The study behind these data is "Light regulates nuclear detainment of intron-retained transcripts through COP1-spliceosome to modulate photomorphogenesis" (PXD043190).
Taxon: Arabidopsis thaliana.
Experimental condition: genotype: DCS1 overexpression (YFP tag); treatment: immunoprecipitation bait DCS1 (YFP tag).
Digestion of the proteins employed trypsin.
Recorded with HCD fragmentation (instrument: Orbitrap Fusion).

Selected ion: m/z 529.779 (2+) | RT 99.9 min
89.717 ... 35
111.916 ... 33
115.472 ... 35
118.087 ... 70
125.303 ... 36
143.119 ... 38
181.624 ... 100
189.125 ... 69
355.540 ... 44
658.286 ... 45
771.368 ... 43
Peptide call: WIGGEDIVAV, probability 90%
Chemical formula: C49H75N11O15; Matched intensity: 41%; Backbone bonds with an ion: 4 of 9; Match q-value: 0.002; Specificity: one end was not made by the enzyme; Order not fixed by the main ion series: W1-D6
Annotation: 118.087 is y1 | 189.125 is y2 | 658.286 is b6 | 771.368 is b7